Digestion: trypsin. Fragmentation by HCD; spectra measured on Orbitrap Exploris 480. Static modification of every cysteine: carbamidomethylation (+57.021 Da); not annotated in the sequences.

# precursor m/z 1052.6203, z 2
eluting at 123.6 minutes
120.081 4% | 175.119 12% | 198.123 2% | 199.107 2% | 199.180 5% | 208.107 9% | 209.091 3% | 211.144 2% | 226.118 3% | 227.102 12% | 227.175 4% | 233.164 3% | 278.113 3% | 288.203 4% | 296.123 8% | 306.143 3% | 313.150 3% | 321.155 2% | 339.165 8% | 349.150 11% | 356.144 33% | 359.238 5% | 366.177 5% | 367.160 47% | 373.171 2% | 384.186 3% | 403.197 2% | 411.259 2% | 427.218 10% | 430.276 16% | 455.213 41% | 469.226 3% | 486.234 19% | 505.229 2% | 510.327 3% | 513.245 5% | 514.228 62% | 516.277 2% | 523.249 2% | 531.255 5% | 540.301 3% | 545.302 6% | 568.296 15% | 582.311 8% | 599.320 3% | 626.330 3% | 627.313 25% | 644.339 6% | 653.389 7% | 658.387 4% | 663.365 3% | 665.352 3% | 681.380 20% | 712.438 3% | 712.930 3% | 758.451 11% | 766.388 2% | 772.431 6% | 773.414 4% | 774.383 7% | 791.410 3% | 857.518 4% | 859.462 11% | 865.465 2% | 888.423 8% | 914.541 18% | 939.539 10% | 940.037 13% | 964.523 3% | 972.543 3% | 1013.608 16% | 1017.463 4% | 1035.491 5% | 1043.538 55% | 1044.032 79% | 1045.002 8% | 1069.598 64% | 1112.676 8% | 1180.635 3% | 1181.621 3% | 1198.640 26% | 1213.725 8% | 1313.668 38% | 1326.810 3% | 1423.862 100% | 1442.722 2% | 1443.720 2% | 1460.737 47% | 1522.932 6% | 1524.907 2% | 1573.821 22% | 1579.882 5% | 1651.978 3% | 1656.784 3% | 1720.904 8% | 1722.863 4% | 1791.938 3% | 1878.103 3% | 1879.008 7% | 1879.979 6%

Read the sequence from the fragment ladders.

Neutral mass 2103.226 Da (precursor m/z 1052.6203, 2+).

y series read C-terminus first; origin at water plus a proton (19.018):
y1 175.119: +156.101 = R
y 758.451: +583.332 = a gap, not read here
y 857.518: +99.067 = V
y 914.541: +57.023 = G
y 1013.608: +99.067 = V
y 1112.676: +99.068 = V
y 1213.725: +101.049 = T
y 1326.810: +113.085 = L/I
y 1423.862: +97.052 = P
y 1522.932: +99.070 = V
y 1651.978: +129.046 = E
The gap from the last y ion to the whole peptide (MH+) is 452.26, which corresponds to a gap, not read here

Reading the b ions from the N-terminus, with a proton (1.007) as the start:
b2 227.175: +226.168 = a mass that would fit L/I + L/I
b 582.311: +355.136 = a gap, not read here
b 681.380: +99.069 = V

Given the precursor mass, the b ion at 227.175 and the y ion at 1651.978 break bonds that are 226.09 apart: a gap that could be E + P

That gives {226.168}{226.09}EVPLTVVGV{583.332}R; these steps do not settle the rest. L stands for leucine or isoleucine, which have the same mass.

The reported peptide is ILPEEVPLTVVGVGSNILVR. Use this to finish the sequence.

The gap of 226.168 is IL, calculated 226.168.
The gap of 226.09 is PE, calculated 226.095.
The gap of 583.332 is GSNILV, calculated 583.333.
Total: 2103.230 Da calculated, 2103.226 Da from the precursor.

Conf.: firm, 99%
Explained peaks: 175.119 = y1 +R, 758.451 = y7, 857.518 = y8 +V, 914.541 = y9 +G, 1013.608 = y10 +V, 1112.676 = y11 +V, 1213.725 = y12 +T, 1326.810 = y13 +L, 1423.862 = y14 +P, 712.438 = y14++, 1522.932 = y15 +V, 1651.978 = y16 +E, 939.539 = y18++ +PE, 227.175 = b2 +IL, 582.311 = b5 +PEE, 681.380 = b6 +V, 663.365 = b6-H2O, 199.180 = a2, 653.389 = a6, 356.144 = internal-PEE, 411.259 = internal-VPLT, 455.213 = internal-PEEV, 469.226 = internal-LPEE, 510.327 = internal-PLTVV, 665.352 = internal-PEEVPL, 940.037 = y18++ iso1